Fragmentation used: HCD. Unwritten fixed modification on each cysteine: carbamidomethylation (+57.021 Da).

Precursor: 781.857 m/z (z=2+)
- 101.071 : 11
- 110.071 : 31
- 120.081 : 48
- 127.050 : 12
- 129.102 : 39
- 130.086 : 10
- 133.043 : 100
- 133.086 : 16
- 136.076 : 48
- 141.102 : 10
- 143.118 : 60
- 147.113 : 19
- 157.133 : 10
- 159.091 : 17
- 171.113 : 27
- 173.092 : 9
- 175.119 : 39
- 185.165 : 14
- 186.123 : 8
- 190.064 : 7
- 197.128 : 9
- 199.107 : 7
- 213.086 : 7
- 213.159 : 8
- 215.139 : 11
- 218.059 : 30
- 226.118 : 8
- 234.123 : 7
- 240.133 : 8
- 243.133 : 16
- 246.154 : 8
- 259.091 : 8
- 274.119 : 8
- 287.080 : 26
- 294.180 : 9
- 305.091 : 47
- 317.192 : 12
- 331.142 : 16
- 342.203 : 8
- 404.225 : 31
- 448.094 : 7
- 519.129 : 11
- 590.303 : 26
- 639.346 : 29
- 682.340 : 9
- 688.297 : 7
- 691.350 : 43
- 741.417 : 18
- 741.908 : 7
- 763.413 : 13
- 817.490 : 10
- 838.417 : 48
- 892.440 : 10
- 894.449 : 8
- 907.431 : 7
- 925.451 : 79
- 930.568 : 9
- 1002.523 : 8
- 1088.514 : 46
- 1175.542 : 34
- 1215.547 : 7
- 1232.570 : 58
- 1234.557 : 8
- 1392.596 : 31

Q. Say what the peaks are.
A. 175.119 = y1, 246.154 = y2, 317.192 = y3, 404.225 = y4, 590.303 = y5, 691.350 = y6, 838.417 = y7, 925.451 = y8, 1088.514 = y9, 1175.542 = y10, 1232.570 = y11, 1392.596 = y12, 171.113 = b2, 331.142 = b3, 907.431 = y8-H2O, 1215.547 = y11-NH3, 688.297 = y12-NH3 2+, 143.118 = a2, 190.064 = CG-CO internal, 218.059 = CG internal, 274.119 = WS internal, 287.080 = CGS-H2O internal, 305.091 = CGS internal, 120.081 = immonium F, 133.043 = immonium C(cam), 136.076 = immonium Y, 159.091 = immonium W

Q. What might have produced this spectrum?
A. AVCGSYSFTWSAAR
Chance of being right: 99%
Not ruled out: n/a

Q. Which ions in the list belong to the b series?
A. b2 and b3.

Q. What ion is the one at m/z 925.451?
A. The m/z 925.451 peak is y8, meaning the last 8 residues (SFTWSAAR), charge 1+.

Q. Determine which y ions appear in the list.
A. y1, y2, y3, y4, y5, y6, y7, y8, y9, y10, y11 and y12.